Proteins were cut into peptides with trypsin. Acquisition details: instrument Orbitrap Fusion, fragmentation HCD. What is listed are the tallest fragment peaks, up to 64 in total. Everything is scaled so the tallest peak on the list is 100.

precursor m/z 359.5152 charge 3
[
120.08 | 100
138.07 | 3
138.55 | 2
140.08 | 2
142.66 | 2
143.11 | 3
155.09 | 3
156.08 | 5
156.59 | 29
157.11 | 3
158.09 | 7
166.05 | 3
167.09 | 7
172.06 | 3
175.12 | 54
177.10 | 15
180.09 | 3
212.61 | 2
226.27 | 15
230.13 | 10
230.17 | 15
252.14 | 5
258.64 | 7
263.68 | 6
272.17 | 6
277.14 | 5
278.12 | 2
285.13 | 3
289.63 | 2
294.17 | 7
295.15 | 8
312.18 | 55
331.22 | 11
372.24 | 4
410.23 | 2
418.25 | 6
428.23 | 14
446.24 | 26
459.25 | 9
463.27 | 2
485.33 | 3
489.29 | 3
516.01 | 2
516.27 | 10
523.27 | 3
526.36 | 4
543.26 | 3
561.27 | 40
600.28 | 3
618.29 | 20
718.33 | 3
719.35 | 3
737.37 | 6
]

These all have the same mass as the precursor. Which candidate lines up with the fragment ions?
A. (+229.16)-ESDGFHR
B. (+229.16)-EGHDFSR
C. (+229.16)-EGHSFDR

A

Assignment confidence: 0.99
Assignments:
  120.08 immonium F
  156.59 y2^2+
  157.11 y1-H2O
  158.09 y1-NH3
  175.12 y1
  230.13 y3^2+
  230.17 whole tag
  258.64 y4^2+
  285.13 internal FH
  294.17 y2-H2O
  295.15 y2-NH3
  312.18 y2
  331.22 a1
  418.25 a2
  428.23 b2-H2O
  446.24 b2
  459.25 y3
  516.27 y4
  543.26 b3-H2O
  561.27 b3
  600.28 b4-H2O
  618.29 b4
  718.33 y6